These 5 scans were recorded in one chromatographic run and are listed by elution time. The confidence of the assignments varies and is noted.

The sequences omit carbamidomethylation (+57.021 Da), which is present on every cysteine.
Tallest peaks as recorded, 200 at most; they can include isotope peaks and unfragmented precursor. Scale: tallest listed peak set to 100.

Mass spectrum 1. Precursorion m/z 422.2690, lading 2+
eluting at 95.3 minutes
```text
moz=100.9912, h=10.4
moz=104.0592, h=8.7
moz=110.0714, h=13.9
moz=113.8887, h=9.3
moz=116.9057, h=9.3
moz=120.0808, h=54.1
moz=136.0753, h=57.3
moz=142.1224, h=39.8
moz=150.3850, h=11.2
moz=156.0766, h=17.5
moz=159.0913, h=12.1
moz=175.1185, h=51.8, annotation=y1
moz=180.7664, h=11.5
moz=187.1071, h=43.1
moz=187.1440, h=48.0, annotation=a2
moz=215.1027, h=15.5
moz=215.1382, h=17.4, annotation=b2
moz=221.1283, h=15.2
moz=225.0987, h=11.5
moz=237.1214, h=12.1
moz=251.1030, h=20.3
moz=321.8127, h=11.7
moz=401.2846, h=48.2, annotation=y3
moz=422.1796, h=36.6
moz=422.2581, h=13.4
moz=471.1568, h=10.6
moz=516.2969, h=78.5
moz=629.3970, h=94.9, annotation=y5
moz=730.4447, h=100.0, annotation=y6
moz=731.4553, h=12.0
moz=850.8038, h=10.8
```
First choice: ITLDLIR
Probability: 70%
Alternatives: something unlisted [30%]

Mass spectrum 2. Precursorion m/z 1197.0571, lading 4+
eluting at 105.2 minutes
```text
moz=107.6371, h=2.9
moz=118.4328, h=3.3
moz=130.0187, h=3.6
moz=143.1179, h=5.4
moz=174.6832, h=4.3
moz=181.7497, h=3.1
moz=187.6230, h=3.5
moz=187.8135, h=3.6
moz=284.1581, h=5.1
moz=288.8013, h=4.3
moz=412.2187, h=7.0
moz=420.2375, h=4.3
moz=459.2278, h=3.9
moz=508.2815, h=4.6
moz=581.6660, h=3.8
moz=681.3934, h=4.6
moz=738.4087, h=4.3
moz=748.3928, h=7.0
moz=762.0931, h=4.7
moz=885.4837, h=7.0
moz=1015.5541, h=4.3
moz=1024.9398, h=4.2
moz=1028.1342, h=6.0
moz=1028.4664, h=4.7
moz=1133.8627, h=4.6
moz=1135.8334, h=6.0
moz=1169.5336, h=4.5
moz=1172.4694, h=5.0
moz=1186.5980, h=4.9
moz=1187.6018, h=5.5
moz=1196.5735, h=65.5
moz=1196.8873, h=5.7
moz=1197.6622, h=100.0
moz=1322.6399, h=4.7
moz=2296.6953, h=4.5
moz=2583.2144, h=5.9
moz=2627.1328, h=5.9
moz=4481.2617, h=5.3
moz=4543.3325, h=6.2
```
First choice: unknown

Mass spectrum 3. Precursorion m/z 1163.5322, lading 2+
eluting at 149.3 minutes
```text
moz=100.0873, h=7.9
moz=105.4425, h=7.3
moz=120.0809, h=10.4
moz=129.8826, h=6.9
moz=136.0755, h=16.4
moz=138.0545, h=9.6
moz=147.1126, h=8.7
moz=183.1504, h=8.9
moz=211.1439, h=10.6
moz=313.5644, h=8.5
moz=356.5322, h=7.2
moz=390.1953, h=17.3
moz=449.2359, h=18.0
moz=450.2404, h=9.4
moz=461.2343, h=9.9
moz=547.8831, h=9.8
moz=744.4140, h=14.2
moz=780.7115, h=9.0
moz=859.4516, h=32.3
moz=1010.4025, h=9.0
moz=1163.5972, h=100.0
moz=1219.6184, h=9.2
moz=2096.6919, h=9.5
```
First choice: unidentified

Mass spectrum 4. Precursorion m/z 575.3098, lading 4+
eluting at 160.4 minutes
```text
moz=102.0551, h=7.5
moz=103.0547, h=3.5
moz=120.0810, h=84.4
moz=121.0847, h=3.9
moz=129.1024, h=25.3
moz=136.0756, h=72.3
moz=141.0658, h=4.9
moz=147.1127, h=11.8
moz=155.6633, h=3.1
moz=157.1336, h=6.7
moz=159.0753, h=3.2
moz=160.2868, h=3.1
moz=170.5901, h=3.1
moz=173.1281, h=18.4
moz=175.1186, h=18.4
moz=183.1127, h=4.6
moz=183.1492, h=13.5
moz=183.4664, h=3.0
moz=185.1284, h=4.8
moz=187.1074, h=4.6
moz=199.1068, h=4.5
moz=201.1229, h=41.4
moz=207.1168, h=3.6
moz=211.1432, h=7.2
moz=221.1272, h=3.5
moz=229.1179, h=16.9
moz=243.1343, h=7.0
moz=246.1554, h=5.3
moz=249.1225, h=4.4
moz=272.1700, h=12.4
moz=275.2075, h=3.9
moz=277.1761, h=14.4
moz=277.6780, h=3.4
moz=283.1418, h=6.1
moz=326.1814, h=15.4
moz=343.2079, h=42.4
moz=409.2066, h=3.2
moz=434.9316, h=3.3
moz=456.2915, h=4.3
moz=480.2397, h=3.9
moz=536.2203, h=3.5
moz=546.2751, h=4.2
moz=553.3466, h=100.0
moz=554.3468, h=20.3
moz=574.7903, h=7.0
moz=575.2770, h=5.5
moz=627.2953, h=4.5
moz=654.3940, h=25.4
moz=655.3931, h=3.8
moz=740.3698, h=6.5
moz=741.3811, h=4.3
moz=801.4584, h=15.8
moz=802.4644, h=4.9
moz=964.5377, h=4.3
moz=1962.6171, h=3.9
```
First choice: not identified

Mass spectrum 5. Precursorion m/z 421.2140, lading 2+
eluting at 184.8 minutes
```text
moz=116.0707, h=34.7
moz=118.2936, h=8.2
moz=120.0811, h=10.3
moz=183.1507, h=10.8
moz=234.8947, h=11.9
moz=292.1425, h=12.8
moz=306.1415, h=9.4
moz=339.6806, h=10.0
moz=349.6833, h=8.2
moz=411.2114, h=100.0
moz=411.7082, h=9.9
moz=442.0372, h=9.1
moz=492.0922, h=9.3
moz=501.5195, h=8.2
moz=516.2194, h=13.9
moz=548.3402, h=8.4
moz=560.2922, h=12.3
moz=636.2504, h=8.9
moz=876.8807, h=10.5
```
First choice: unknown

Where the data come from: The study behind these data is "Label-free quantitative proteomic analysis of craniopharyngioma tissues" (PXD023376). Sample organism: Homo sapiens. Label-free proteomic comparison of the two craniopharyngioma subtypes, adamantinomatous (ACP) and papillary (PCP), using frozen tumor tissue. Six ACP and six PCP tumors were each analysed by single-run LC-MS/MS to find subtype-associated protein changes. Conditions of this sample: material: tumor tissue; clinical group: adamantinomatous craniopharyngioma. Digestion was done with trypsin. The fragmentation method was HCD, and the measurements were made on Q Exactive Plus.